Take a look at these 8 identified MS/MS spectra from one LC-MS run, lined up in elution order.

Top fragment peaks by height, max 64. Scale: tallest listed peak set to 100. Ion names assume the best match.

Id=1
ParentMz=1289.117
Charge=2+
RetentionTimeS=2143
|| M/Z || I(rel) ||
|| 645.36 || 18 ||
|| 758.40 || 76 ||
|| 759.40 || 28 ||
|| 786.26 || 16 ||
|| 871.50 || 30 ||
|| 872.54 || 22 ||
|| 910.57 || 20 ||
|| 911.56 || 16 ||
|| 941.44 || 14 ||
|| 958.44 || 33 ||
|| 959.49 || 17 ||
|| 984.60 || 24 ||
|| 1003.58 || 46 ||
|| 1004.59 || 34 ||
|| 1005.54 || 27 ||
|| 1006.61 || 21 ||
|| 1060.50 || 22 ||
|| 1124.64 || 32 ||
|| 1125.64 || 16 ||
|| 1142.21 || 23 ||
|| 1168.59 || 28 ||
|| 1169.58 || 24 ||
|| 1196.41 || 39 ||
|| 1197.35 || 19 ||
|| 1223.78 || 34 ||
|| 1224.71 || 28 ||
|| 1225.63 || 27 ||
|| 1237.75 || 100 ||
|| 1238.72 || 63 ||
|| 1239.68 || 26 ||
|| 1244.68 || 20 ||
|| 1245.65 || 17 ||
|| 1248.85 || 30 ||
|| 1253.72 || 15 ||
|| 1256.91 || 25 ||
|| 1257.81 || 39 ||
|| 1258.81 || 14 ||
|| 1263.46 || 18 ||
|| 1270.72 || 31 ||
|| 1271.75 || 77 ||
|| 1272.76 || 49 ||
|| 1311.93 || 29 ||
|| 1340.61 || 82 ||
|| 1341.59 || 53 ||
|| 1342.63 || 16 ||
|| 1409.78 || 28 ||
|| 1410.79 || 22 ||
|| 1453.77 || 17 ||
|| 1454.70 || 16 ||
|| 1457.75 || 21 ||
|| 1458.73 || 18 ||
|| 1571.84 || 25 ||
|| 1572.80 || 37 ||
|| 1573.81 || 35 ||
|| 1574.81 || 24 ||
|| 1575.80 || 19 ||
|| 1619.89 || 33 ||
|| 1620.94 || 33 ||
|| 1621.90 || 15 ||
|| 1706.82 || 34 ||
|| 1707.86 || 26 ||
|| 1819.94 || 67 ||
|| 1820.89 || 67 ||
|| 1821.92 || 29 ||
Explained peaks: y6+ = 758.40, y6+ 13C = 759.40, y7+ = 871.50, b17++ = 910.57, b8-NH3+ = 941.44, b8+ = 958.44, b8+ 13C = 959.49, y8+ = 984.60, b21++ = 1142.21, b10+ = 1168.59, b10+ 13C = 1169.58, y21++ = 1196.41, b22++ = 1223.78, b11+ = 1225.63, y11+ = 1237.75, y11+ 13C = 1238.72, y22-H2O++ = 1244.68, y22++ = 1253.72, b12+ = 1340.61, b12+ 13C = 1341.59, y13+ = 1409.78, y13+ 13C = 1410.79, y15+ = 1619.89, y15+ 13C = 1620.94, b16+ = 1706.82, b16+ 13C = 1707.86, b17+ = 1819.94, b17+ 13C = 1820.89
Candidate: ADHYQQNTPIGDGPVLLPDNHYL
Estimated probability: 99%
Modified residues: none
Calculated monoisotopic mass: 2576.2296 Da
Organism: Aequorea victoria
Order taken from the database: H3-T8, P9-I10, G13-V15, P18-H21

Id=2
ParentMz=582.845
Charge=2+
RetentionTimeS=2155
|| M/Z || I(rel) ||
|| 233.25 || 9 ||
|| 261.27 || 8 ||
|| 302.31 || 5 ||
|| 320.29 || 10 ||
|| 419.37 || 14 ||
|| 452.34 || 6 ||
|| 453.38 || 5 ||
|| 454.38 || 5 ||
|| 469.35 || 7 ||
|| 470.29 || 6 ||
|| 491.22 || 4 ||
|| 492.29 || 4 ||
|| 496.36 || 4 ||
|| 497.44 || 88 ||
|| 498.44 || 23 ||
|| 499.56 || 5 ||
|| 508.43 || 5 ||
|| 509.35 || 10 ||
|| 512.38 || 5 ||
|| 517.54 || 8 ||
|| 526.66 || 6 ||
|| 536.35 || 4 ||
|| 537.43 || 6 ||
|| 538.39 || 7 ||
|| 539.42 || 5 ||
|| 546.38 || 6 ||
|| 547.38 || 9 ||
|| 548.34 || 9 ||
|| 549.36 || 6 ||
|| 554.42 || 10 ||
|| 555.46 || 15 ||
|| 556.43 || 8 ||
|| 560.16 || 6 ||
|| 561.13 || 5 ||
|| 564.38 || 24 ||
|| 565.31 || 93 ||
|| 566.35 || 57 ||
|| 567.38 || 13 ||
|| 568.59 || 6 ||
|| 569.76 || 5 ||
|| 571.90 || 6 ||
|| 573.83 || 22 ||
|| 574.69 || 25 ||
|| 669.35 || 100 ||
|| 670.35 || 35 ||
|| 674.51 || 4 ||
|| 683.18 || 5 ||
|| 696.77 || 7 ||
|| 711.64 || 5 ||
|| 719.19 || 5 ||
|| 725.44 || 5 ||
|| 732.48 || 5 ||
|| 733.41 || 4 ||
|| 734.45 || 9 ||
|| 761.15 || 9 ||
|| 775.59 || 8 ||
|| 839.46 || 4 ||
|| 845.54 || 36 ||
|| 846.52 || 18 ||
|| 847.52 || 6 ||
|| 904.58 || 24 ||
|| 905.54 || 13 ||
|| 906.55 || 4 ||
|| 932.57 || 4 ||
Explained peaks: y2+ or a2+ = 233.25, b2+ = 261.27, y3-H2O+ = 302.31, y3+ = 320.29, b9++ or y9-H2O++ = 517.54, y5+ = 546.38, precursor-H2O++ = 573.83, y6+ = 674.51, b6+ = 732.48, y7+ = 775.59, b7+ = 845.54, b7+ 13C = 846.52, y8+ = 904.58, y8+ 13C = 905.54, b8+ = 932.57
Candidate: IFETKLISTL
Estimated probability: 99%
Modified residues: none
Calculated monoisotopic mass: 1163.6802 Da
Organism: Homo sapiens
Order taken from the database: I1-F2, T9-L10

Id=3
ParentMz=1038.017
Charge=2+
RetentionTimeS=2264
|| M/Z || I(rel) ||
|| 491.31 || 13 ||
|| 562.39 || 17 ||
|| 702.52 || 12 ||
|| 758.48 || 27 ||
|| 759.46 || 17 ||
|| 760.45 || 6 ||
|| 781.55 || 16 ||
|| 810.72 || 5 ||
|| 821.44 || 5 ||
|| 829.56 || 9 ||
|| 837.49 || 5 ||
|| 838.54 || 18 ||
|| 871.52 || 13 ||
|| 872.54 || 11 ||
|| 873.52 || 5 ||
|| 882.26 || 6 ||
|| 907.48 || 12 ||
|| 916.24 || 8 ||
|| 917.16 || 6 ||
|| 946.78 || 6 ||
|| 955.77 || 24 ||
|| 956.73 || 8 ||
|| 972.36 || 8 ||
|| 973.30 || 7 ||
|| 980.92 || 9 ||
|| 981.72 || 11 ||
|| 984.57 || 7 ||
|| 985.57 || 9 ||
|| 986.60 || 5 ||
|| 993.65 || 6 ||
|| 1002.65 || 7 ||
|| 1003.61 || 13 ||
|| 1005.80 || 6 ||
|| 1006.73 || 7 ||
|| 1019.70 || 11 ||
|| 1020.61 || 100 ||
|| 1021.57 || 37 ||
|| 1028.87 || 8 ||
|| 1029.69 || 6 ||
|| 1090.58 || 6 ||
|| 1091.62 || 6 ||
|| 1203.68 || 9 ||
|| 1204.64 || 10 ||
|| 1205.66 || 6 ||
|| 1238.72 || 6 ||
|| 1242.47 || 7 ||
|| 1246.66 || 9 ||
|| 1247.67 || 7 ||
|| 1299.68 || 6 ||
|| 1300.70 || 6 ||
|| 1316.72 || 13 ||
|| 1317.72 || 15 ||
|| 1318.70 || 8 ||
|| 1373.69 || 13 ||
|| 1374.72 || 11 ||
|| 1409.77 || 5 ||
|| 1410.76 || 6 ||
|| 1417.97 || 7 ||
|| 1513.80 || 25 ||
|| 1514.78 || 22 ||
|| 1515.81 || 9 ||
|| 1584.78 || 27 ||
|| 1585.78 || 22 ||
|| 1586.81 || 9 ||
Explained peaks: y4+ = 491.31, y5+ = 562.39, b7+ = 702.52, b8-H2O+ = 781.55, y8+ = 829.56, b20++ = 955.77, b10+ = 985.57, b10+ 13C = 986.60, y10+ = 1003.61, y11+ = 1090.58, b13+ = 1246.66, b13+ 13C = 1247.67, y14+ = 1373.69, y14+ 13C = 1374.72, b16+ = 1513.80, b16+ 13C = 1514.78, b17+ = 1584.78
Candidate: HSAPPVLPADSSSPAVAPDLF
Estimated probability: 90%
Runners-up: HSAPPVLPADSSSAPVAPDLF 10%
The peaks leave doubt about the order of one residue pair.
Modified residues: none
Calculated monoisotopic mass: 2074.0371 Da
Organism: Homo sapiens
Order taken from the database: H1-L7, P8-D10, P14-V16, P18-L20

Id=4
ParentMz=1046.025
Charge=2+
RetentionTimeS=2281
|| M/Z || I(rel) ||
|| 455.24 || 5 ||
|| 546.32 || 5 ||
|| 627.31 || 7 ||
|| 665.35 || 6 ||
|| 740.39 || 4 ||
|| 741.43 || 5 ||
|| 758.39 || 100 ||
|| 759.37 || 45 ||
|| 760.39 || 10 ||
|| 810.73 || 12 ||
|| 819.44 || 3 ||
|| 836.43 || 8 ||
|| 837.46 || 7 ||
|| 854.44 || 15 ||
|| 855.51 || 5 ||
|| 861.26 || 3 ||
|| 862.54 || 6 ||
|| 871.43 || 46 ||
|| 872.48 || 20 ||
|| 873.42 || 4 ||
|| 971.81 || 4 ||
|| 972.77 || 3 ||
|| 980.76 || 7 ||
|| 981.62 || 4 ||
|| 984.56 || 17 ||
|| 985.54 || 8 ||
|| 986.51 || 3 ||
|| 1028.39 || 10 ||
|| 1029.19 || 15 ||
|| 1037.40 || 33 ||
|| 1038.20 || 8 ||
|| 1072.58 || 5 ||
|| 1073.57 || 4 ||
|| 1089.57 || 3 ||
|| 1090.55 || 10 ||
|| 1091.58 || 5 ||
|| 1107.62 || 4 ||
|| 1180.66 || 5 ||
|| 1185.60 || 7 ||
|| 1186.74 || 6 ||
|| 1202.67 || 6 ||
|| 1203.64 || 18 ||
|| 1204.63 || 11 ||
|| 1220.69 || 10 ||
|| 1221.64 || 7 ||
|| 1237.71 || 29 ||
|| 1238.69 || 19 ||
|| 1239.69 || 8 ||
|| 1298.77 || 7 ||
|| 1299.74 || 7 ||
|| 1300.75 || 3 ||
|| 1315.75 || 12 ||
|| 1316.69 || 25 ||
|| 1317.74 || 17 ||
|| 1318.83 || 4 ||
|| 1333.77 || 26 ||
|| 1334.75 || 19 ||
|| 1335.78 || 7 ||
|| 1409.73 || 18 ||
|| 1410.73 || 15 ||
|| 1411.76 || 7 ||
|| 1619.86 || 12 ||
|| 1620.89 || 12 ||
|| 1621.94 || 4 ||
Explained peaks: b4-NH3+ = 455.24, y4+ = 546.32, b6-NH3+ = 665.35, y6-H2O+ = 740.39, y6-NH3+ = 741.43, y6+ = 758.39, y6+ 13C = 759.37, y15++ = 810.73, b8-H2O+ = 836.43, b8+ = 854.44, b8+ 13C = 855.51, y7+ = 871.43, y7+ 13C = 872.48, y8+ = 984.56, y8+ 13C = 985.54, precursor-H2O++ = 1037.40, b11-H2O+ = 1089.57, b11-NH3+ = 1090.55, b11-NH3+ 13C = 1091.58, b11+ = 1107.62, y10+ = 1180.66, b12-H2O+ = 1202.67, b12-NH3+ = 1203.64, b12-NH3+ 13C = 1204.63, b12+ = 1220.69, b12+ 13C = 1221.64, y11+ = 1237.71, y11+ 13C = 1238.69, b13-H2O+ = 1315.75, b13-NH3+ = 1316.69, b13-NH3+ 13C = 1317.74, b13+ = 1333.77, y13+ = 1409.73, y13+ 13C = 1410.73, y15+ = 1619.86, y15+ 13C = 1620.89
Candidate: QQNTPIGDGPVLLPDNHYL
Estimated probability: 99%
Modified residues: none
Calculated monoisotopic mass: 2090.0433 Da
Organism: Aequorea victoria
Order taken from the database: Q1-T4, P5-I6, G7-D8, P10-V11, P14-D15, N16-L19

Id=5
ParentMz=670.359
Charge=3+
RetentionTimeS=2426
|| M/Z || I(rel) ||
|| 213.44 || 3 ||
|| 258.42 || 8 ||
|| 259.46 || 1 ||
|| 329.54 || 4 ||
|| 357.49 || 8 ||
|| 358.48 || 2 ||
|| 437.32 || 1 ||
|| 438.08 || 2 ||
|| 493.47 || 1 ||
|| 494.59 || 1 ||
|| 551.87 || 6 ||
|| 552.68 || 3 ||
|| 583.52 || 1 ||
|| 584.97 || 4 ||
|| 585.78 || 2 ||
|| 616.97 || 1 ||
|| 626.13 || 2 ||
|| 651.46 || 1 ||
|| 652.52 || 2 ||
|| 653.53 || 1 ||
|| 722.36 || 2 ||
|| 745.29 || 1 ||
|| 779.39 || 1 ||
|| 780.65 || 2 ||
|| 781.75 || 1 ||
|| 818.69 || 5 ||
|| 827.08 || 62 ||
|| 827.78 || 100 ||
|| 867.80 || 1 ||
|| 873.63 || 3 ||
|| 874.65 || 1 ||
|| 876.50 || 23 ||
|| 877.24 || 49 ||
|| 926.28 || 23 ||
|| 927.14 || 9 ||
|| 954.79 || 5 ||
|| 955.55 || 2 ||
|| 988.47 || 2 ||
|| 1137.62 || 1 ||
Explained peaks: b3+ = 258.42, a4+ = 329.54, b4+ = 357.49, b4+ 13C = 358.48, y16+++ = 584.97, y13++ = 722.36, y15++ = 827.08, y8+ = 873.63, y8+ 13C = 874.65, y16++ = 876.50, y17++ = 926.28, y18++ = 954.79
Candidate: TGVVPILVELDGDVNGHKF
Estimated probability: 90%
Modified residues: none
Calculated monoisotopic mass: 2008.0629 Da
Organism: Aequorea victoria
Order taken from the database: P5-I6, L7-D11, G12-F19

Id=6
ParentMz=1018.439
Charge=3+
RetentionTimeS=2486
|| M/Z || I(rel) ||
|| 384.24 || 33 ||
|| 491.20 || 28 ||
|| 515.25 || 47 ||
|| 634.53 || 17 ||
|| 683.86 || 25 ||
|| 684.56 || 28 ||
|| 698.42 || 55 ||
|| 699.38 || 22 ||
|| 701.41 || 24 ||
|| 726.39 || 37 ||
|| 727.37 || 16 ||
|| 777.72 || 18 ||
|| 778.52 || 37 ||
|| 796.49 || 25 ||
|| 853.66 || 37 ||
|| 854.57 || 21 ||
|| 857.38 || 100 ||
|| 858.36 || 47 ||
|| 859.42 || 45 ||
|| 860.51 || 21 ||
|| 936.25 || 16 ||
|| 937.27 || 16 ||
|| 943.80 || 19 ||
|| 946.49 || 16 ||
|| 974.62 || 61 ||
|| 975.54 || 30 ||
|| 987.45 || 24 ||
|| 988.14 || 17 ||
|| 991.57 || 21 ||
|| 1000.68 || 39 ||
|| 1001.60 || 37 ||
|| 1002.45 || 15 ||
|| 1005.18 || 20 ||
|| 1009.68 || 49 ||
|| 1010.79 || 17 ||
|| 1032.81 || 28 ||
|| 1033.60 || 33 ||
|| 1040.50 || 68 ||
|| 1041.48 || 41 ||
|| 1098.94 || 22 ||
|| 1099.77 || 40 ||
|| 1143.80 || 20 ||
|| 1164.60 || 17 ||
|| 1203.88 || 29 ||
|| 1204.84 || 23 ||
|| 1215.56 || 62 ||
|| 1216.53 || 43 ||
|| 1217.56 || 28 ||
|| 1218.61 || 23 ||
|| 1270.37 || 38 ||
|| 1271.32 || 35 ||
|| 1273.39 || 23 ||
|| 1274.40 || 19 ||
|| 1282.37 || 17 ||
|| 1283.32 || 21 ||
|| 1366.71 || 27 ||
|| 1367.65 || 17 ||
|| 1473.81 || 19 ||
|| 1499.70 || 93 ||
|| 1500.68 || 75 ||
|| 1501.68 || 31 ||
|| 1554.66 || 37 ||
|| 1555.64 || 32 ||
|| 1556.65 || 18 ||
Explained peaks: b5+ = 384.24, y4+ = 491.20, b6+ = 515.25, b9+ = 726.39, b9+ 13C = 727.37, b10+ = 857.38, b10+ 13C = 858.36, y8+ = 859.42, y8+ 13C = 860.51, y9+ = 946.49, y10+ = 1033.60, b14+ = 1215.56, b14+ 13C = 1216.53, y13+ = 1218.61, b31-H2O++ = 1273.39, b31++ = 1282.37, y16+ = 1499.70, y16+ 13C = 1500.68, b19+ = 1554.66, b19+ 13C = 1555.64
Candidate: [Gln->pyro-Glu]-QSAGGMPGGMPGGFPGGGAPPSGGASSGPTIEEVD
Estimated probability: 90%
Modified residues: cyclisation to pyroglutamate on the N-terminus
Calculated monoisotopic mass: 3052.3179 Da
Organism: Homo sapiens
Order taken from the database: Q1-G5, P7-G9, P11-F14, P15-A19, P20-S22, G23-A25, G28-I31, E32-D35

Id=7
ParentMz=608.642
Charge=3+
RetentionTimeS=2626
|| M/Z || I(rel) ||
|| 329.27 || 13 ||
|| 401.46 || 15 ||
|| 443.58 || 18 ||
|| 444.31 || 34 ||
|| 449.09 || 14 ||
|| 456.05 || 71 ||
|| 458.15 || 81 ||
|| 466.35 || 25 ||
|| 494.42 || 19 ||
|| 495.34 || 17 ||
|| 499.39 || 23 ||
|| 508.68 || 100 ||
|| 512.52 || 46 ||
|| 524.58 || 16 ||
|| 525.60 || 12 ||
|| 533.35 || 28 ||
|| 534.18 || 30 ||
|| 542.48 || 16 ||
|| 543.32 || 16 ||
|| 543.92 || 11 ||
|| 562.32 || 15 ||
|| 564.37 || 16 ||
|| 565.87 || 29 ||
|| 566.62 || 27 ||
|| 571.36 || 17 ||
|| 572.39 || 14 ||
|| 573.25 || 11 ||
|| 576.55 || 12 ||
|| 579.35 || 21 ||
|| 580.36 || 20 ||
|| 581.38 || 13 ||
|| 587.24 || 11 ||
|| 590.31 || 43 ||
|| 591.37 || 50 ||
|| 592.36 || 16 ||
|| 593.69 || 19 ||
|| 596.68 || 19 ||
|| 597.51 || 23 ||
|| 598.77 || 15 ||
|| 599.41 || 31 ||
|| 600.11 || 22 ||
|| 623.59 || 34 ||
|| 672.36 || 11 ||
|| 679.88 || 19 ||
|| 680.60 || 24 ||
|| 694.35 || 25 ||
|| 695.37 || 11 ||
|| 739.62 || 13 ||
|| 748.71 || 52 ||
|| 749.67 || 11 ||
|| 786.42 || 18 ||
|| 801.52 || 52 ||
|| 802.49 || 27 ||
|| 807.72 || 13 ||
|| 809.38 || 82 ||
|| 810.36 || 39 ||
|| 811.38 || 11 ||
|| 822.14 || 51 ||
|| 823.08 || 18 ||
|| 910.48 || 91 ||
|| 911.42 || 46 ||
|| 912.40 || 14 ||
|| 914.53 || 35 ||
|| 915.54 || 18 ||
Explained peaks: y2+ = 329.27, b7++ = 401.46, y7++ = 456.05, b8++ = 458.15, y3+ = 466.35, b9++ = 508.68, y8++ = 512.52, b10++ = 565.87, b5+ = 571.36, y4+ = 579.35, b11++ = 623.59, b6+ = 672.36, b12++ = 679.88, y5+ = 694.35, y5+ 13C = 695.37, b13++ = 748.71, b7+ = 801.52, b7+ 13C = 802.49, y6+ = 809.38, y6+ 13C = 810.36, b14++ = 822.14, y7+ = 910.48, y7+ 13C = 911.42, b8+ = 914.53, b8+ 13C = 915.54
Candidate: KPVFVTEITDDLHFY
Estimated probability: 99%
Modified residues: none
Calculated monoisotopic mass: 1822.9142 Da
Organism: Homo sapiens
Order taken from the database: K1-V5

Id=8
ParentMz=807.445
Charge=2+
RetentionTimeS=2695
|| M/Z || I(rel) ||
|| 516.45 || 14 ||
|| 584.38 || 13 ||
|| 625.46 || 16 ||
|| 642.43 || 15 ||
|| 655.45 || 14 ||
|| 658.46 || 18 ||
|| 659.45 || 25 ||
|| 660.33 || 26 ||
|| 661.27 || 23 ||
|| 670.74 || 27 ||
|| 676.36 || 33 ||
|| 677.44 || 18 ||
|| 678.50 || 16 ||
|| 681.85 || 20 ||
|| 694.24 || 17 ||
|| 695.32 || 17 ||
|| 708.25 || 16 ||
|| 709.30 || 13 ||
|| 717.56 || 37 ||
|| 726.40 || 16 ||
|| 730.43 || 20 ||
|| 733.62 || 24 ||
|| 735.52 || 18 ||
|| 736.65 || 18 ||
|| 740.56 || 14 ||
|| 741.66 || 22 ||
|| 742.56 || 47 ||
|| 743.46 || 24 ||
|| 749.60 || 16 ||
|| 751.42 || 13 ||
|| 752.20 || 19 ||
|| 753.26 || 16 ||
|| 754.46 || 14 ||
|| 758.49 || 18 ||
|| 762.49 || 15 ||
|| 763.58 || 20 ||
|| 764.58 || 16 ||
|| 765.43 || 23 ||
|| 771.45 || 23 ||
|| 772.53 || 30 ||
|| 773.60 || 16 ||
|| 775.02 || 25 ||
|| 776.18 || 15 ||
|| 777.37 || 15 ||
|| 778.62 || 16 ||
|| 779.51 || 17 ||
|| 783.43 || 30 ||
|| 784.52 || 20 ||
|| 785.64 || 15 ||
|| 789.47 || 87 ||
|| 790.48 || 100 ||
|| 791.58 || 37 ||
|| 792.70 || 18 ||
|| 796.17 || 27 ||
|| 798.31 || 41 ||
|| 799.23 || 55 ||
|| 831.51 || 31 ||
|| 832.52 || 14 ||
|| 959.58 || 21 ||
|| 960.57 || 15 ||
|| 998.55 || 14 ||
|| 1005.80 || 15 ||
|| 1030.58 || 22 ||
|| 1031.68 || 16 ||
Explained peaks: b6+ = 584.38, y7-NH3+ = 642.43, b7+ = 655.45, y7+ = 659.45, y8+ = 730.43, b9-H2O+ = 765.43, b9+ = 783.43, b9+ 13C = 784.52, precursor-H2O++ = 798.31, y9+ = 831.51, y9+ 13C = 832.52, y11+ = 959.58, y11+ 13C = 960.57, y12+ = 1030.58, y12+ 13C = 1031.68
Candidate: GALQTLAGATAGLNVGSL
Estimated probability: 85%
Runners-up: another sequence or form 15%
Modified residues: none
Calculated monoisotopic mass: 1612.8784 Da
Organism: Homo sapiens
Order taken from the database: G1-L6, G8-A9, G12-L18

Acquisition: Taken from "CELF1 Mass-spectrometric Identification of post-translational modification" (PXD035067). The biological source of the sample is Homo sapiens. Conditions of this sample: strain: MCF-10A; material: cells, GFP-CELF1 immunoprecipitate gel band; genotype: overexpression of GFP-tagged wild-type CELF1; extract: chymotrypsin digest. Digestion protease: chymotrypsin. Instrument = Orbitrap Fusion Lumos; fragmentation = CID. MS2 resolution: low (0.5 m/z tolerance).